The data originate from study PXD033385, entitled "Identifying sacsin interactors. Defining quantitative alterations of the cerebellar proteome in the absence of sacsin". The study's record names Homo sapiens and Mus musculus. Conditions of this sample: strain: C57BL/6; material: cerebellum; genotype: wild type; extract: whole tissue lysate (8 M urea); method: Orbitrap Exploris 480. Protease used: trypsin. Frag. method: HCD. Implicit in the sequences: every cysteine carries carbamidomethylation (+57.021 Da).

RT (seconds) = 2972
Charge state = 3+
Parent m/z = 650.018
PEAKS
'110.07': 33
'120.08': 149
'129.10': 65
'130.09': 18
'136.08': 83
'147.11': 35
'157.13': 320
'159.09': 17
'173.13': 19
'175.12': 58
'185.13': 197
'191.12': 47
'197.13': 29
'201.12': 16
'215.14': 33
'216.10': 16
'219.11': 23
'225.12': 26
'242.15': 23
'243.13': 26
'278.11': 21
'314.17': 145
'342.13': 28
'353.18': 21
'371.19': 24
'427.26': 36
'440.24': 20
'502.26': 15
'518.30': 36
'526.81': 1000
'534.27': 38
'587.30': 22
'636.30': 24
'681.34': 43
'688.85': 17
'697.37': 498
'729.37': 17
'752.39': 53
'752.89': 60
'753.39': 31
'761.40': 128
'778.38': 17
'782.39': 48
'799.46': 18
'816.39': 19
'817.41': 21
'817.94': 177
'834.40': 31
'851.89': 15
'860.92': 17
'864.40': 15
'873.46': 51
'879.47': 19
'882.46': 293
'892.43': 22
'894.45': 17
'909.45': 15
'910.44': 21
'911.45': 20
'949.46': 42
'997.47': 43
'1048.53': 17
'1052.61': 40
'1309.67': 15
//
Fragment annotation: 110.07 is H immonium, 120.08 is F immonium, 157.13 is a2, 175.12 is y1, 185.13 is b2, 215.14 is internal-IE-CO, 225.12 is internal-IE-H2O, 242.15 is internal-LQ, 243.13 is internal-IE, 314.17 is b3, 342.13 is internal-PED, 353.18 is internal-ELQ-H2O, 371.19 is internal-ELQ, 427.26 is b4, 526.81 is y9++, 688.85 is y12-NH3++, 697.37 is y12++, 752.39 is y13-H2O++, 752.89 is y13-H2O++ isotope, 761.40 is y13++, 799.46 is y7, 817.94 is y14++, 873.46 is y15-H2O++, 882.46 is y15++, 1052.61 is y9
Suggested sequence: AIELQPEDPRGHFLLGR [fairly high]
Modified residues: none; Theoretical neutral mass: 1947.0326 Da; Intensity explained: 77%; Bonds covered: 7 of 16; From protein: Regulator of microtubule dynamics protein 3 (Rmdn3, Q3UJU9); Organism: Mus musculus; Measured neutral mass: 1947.032 Da